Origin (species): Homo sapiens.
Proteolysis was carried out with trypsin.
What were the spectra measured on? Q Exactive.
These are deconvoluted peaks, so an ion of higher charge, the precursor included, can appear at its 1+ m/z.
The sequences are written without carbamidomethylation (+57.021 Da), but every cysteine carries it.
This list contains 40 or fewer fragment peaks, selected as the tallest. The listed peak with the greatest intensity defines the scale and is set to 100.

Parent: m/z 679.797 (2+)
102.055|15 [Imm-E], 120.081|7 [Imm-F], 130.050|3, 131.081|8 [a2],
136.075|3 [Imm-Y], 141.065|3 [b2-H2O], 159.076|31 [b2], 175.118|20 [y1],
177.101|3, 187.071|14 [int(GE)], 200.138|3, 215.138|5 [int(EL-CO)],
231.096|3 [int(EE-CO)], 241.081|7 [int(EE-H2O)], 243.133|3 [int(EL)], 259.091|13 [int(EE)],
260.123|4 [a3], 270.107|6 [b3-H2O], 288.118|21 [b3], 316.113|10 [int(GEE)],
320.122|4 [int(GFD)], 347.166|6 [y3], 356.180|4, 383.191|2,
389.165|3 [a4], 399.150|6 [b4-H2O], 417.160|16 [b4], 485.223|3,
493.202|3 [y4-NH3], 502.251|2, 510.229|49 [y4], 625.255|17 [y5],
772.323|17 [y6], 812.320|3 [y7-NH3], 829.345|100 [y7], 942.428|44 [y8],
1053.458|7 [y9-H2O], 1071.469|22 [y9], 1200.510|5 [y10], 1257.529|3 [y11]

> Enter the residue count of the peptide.
Number of residues: 12.

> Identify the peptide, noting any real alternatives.
TGEELGFDYGDR
Chance of being right: 0.99

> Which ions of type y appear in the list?
y1, y3, y4, y5, y6, y7, y8, y9, y10 and y11.

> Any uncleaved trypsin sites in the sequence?
Zero missed sites.

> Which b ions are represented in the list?
b2, b3 and b4.

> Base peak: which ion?
The peak at m/z 829.345 belongs to y7, i.e. the last 7 residues (GFDYGDR), charge 1+.